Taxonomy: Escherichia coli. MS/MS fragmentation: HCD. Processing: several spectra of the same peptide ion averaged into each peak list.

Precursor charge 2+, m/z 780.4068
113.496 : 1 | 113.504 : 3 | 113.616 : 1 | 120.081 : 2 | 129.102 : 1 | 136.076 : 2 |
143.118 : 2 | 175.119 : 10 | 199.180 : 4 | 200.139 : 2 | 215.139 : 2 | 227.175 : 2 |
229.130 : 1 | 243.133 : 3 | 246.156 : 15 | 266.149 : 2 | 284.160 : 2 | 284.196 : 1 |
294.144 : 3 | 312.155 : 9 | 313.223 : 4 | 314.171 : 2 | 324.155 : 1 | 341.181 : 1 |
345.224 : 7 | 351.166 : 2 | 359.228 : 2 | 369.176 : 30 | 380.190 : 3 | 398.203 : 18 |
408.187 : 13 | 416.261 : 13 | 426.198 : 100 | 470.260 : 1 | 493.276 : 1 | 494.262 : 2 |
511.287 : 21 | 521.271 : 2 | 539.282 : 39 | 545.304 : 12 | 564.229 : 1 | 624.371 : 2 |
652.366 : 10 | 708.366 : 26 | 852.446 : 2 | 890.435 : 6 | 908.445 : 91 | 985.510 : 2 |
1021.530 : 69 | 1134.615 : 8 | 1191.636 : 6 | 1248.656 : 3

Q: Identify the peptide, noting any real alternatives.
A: {"Q(pyro)SLGGLIEAYEAVAR": 0.99}

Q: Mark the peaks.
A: 426.198 b(5) | 908.445 y(8) | 1021.530 y(9) | 539.282 b(6) | 369.176 b(4) | 708.366 y(6) | 511.287 a(6) | 398.203 a(5) | 246.156 y(2) | 416.261 y(4) | 408.187 b(5)-H2O | 545.304 y(5) | 175.119 y(1) | 652.366 b(7) | 312.155 b(3) | 1134.615 y(10) | 345.224 y(3) | 890.435 y(8)-H2O | 1191.636 y(11) | 199.180 internal LI-CO | 243.133 internal IE | 1248.656 y(12) | 294.144 b(3)-H2O | 227.175 internal LI | 215.139 internal IE-CO | 624.371 a(7) | 521.271 b(6)-H2O | 852.446 b(9) | 284.160 a(3) | 136.076 Y immonium | 314.171 internal IEA | 351.166 b(4)-H2O | 229.130 y(2)-NH3 | 341.181 a(4) | 284.196 internal GLI

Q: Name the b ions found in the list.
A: b3, b4, b5, b6, b7 and b9.